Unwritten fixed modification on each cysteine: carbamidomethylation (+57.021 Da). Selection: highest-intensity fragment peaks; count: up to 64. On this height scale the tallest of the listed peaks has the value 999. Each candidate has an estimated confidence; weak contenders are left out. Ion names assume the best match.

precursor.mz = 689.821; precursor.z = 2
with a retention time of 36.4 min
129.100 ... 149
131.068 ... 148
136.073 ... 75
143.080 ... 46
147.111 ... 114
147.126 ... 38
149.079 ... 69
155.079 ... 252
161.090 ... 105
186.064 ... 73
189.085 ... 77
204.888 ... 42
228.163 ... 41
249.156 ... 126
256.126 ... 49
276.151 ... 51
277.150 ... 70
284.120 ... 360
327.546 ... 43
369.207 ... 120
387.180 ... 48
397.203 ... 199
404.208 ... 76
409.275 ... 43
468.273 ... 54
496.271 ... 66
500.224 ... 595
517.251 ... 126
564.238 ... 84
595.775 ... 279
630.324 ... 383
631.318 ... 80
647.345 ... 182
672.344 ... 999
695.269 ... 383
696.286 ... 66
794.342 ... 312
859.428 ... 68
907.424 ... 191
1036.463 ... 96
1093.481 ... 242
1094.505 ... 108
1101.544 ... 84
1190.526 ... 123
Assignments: 147.111 is y1, 276.151 is y2, 404.208 is y3, 564.238 is y4, 695.269 is y5, 794.342 is y6, 907.424 is y7, 1036.463 is y8, 1093.481 is y9, 1190.526 is y10, 595.775 is y10++, 189.085 is b2, 129.100 is y1-H2O, 387.180 is y3-NH3, 161.090 is a2, 256.126 is internal TPG, 284.120 is internal PGE, 397.203 is internal PGEL, 496.271 is internal PGELV
Sequences that fit:
* STPGELVMCQEK (very high)
PTMs: only the fixed ones | Calculated monoisotopic mass: 1377.6268 Da | Matched intensity: 43% | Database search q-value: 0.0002 | From protein: DNA-directed RNA polymerase subunit beta' (rpoC1, P56763) | Protein positions: 315-326 | Residues the ladder does not order: S1-T2

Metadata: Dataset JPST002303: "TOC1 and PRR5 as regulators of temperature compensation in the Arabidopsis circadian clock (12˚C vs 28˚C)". Species of origin: Arabidopsis thaliana. Protease: trypsin. Measured on Orbitrap Exploris 480 (HCD).